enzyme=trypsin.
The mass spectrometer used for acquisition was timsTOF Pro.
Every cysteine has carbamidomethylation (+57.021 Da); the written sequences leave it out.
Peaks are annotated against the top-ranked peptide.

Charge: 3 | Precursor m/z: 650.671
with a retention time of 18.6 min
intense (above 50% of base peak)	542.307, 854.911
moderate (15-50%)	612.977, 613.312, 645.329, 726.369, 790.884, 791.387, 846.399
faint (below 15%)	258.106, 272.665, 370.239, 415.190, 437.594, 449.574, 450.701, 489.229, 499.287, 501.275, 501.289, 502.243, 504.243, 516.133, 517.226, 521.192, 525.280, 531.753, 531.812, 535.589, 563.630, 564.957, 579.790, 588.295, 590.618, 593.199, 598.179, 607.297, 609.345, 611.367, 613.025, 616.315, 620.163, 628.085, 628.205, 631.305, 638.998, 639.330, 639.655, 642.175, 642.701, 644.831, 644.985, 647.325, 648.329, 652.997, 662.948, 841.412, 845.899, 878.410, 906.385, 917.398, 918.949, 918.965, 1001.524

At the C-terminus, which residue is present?
Arginine, written R.

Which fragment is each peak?
542.307 y4, 531.753 y8^2, 588.295 y9^2, 644.831 y10^2, 726.369 y11^2, 790.884 y12^2, 854.911 y13^2, 918.965 y14^2, 612.977 y14^3, 370.239 b3, 499.287 b4, 525.280 y4-17, 639.330 y5-18, 917.398 y7-17, 579.790 y9-17^2, 845.899 y13-18^2, 846.399 y13-17^2, 645.329 b5-17, 644.985 precursor-17^3, 258.106 int. QE, 521.192 int. QYND, 613.312 y14^3 M+1, 791.387 y12^2 M+1

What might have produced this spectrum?
LKQEYLLQYNDPNRR (prob. 0.99)